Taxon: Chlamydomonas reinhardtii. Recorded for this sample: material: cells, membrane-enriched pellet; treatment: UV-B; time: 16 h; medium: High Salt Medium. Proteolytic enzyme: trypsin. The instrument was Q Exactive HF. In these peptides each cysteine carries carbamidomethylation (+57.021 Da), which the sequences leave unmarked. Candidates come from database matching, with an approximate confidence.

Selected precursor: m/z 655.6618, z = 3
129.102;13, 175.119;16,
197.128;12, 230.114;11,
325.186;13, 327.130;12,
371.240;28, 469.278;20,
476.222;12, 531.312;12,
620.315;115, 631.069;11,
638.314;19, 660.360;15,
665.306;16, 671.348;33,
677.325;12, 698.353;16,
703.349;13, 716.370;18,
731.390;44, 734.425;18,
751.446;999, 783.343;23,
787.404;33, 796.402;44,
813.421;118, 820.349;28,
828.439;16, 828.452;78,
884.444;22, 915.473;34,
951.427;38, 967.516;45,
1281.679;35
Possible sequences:
1) MKEHEGAPAVSPAELEAAK 90%
Mods: none | Calculated monoisotopic mass: 1963.9673 Da | Precursor error: -1.9 ppm | Share of listed intensity explained: 13% | Bonds covered: 7 of 18 | Protein: asparagine--tRNA ligase (CHLRE_03g193800v5, A0A2K3DYJ4) | Residues: 142-160 | Species: Chlamydomonas reinhardtii
Fragment annotation: y1-H2O (129.10) | b9 2+ (476.22) | y5 (531.31) | y6 (660.36) | y7 (731.39) | b7 (783.34) | y8 (828.45) | y9 (915.47) | b9 (951.43)